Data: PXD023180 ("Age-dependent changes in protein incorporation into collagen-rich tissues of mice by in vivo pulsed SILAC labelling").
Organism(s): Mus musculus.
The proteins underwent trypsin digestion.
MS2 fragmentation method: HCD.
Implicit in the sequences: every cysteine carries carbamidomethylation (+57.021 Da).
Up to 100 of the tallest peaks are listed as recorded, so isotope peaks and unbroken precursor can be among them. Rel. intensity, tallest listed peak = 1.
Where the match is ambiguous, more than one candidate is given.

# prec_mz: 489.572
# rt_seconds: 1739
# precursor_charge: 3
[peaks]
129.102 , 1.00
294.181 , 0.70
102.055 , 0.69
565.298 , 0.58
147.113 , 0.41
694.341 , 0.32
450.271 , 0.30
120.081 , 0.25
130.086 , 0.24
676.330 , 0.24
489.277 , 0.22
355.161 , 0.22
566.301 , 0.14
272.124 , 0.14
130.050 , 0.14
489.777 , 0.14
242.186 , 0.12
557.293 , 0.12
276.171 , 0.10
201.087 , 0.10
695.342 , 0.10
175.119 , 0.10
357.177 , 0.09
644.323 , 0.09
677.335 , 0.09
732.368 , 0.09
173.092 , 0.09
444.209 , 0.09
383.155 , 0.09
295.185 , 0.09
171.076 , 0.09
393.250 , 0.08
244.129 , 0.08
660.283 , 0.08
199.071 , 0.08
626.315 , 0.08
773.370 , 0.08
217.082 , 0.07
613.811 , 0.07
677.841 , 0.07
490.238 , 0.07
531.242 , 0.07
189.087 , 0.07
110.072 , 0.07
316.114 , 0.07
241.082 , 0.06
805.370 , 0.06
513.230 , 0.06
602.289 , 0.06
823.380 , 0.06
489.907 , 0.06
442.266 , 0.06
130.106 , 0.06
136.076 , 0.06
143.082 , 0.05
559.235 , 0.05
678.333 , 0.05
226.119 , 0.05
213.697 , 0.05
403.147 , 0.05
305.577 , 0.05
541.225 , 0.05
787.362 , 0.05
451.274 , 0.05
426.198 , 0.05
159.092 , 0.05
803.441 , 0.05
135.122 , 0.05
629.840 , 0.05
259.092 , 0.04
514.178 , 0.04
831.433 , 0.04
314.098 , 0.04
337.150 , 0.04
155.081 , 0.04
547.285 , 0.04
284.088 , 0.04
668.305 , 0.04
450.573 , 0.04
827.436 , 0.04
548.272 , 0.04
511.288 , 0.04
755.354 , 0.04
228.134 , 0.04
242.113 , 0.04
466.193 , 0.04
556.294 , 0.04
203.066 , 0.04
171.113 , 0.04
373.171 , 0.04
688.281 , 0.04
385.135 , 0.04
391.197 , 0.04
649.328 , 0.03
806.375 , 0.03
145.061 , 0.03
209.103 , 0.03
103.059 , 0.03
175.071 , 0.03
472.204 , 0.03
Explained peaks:
ion	m/z
y(1) +K	147.113
y(2) +F	294.181
y(3) +V	393.250
y(4) +G	450.271
y(5) +N[+0.9840]	565.298
y(6) +E	694.341
y(7) +E	823.380
y(9)++ +DS	513.230
b(2) +IK	242.186
b(4) +AE	442.266
b(5) +D	557.293
b(6) +S	644.323
b(7) +E	773.370
y(1)-H2O	129.102
y(1)-NH3	130.086
y(2)-H2O	276.171
y(5)-NH3	548.272
y(6)-H2O	676.330
y(7)-H2O	805.370
y(12)-H2O++	668.305
b(6)-H2O	626.315
b(7)-H2O	755.354
internal AE-CO	173.092
internal DS-CO	175.071
internal SE-CO	189.087
internal SE-H2O	199.071
internal AE	201.087
internal DS	203.066
internal SE	217.082
internal EE-H2O	241.082
internal EE	259.092
internal N[+0.9840]GV	272.124
internal AED	316.114
internal AEDS	403.147
internal KAED	444.209
imm E	102.055
imm F	120.081
imm E isotope	103.059
y(1)-H2O isotope	130.106
y(2) isotope	295.185
y(4) isotope	451.274
y(5) isotope	566.301
y(6)-H2O isotope	677.335
y(6)-H2O 2nd isotope	678.333
y(6) isotope	695.342
y(7)-H2O isotope	806.375
Top candidate: IKAEDSEEN[+0.9840]GVFK
Reliability: confident
PTMs: deamidation on N9
Theoretical neutral mass: 1465.6937 Da
Intensity explained: 69%
Backbone bonds with an ion: 10 of 12
From protein: Integrin-binding sialoprotein (Ibsp, Q61711)
Position in protein: 26-38
Stretches of unproven order: I1-K2, A3-E4